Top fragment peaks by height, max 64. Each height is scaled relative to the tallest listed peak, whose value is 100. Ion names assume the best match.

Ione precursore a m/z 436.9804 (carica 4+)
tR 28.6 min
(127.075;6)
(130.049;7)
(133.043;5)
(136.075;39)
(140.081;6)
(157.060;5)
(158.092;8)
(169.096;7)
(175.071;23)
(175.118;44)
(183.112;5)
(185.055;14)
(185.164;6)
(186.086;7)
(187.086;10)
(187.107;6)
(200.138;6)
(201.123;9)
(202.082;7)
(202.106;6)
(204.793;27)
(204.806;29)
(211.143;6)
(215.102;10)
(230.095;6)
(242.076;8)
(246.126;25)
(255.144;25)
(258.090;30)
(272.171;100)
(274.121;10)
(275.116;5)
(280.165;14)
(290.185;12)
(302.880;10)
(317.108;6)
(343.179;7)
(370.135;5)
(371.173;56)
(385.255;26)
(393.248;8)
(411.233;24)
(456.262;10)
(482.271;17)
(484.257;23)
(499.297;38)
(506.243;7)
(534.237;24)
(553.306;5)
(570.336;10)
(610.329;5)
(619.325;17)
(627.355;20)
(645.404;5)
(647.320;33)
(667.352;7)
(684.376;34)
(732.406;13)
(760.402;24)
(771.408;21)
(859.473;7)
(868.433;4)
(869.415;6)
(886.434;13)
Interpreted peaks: 133.04: imm. C(cam), 136.08: imm. Y, 158.09: y1-NH3, 175.12: y1, 186.09: internal-AN, 187.11: internal-VD-CO, 202.08: internal-SGG, 211.14: b2, 215.10: internal-VD, 230.10: internal-PC[Carbamidomethyl]-CO, 246.13: internal-C[Carbamidomethyl]I-CO, 255.14: y2-NH3, 258.09: internal-PC[Carbamidomethyl], 272.17: y2, 274.12: internal-C[Carbamidomethyl]I, 317.11: internal-DSGG, 343.18: a3, 371.17: b3, 385.26: y3, 456.26: a4, 482.27: y4-NH3, 484.26: b4, 499.30: y4, 534.24: internal-PC[Carbamidomethyl]IY, 553.31: y5-NH3, 570.34: y5, 610.33: y6-NH3, 619.33: a5, 627.36: y6, 647.32: b5, 667.35: y7-NH3, 684.38: y7, 732.41: a6, 760.40: b6, 771.41: y8, 859.47: b7, 869.42: y9-NH3, 886.43: y9
Top candidate: LPC[Carbamidomethyl]IYLVDSGGANLPR
Assignment confidence: high, 99%
Chemical formula: C77H125N21O23S; Precursor error: -3.0 ppm; Share of listed intensity explained: 74%; Bonds covered: 14 of 15; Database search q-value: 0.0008; From protein: Methylcrotonoyl-CoA carboxylase beta chain, mitochondrial (Mccc2, Q3ULD5)

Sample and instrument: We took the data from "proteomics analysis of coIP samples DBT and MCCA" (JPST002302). Organism of origin: Mus musculus. Experimental condition: genotype: wild type; treatment: anti-MCCA antibody pull-down. The sample was digested using trypsin. Instrument: Q Exactive (fragmentation by HCD).